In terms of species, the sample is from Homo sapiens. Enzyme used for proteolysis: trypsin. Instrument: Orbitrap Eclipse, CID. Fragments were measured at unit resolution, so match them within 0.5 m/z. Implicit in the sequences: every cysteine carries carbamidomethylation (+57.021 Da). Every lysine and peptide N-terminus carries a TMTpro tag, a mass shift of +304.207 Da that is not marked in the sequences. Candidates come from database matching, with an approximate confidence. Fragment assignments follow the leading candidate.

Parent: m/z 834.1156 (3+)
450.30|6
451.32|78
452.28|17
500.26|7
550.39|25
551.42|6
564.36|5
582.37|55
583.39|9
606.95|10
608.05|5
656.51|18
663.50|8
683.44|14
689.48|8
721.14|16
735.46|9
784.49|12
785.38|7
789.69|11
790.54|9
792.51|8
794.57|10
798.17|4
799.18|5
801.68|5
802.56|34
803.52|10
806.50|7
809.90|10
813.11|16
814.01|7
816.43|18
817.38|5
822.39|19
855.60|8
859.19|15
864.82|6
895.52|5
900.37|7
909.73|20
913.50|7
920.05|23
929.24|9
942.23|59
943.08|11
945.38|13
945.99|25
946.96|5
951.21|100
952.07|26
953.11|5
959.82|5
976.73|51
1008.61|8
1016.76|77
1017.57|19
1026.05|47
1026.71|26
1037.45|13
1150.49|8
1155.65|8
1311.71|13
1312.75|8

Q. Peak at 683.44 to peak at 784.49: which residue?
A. The gap is 101.05, which matches threonine (T), residue mass 101.05.

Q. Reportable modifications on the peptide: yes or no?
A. No, nothing to report.

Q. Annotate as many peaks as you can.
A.
451.32: y1
582.37: y2
683.44: y3
784.49: y4
913.50: y5
942.23: y13(2+)
1008.61: b6
1155.65: b7
606.95: b8(2+)
1311.71: b9
656.51: b9(2+)
721.14: b10(2+)
794.57: b11(2+)
859.19: b12(2+)
909.73: b13(2+)
564.36: y2-H2O
895.52: y5-H2O
951.21: b14-H2O(2+)
1016.76: b15-H2O(2+)
452.28: y1 isotope
583.39: y2 isotope
1312.75: b9 isotope

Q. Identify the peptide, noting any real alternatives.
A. SLIDQFFGVEFETTMK
How sure: 99%

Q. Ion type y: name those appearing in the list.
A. y1, y2, y3, y4, y5 and y13.

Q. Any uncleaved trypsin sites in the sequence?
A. No.

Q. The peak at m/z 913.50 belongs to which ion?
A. Ion: y5. m/z: 913.50. Corresponds to the last 5 residues (ETTMK), charge 1+.

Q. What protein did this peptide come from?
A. Ubiquitin carboxyl-terminal hydrolase 14 (USP14, P54578), residues 241 to 256.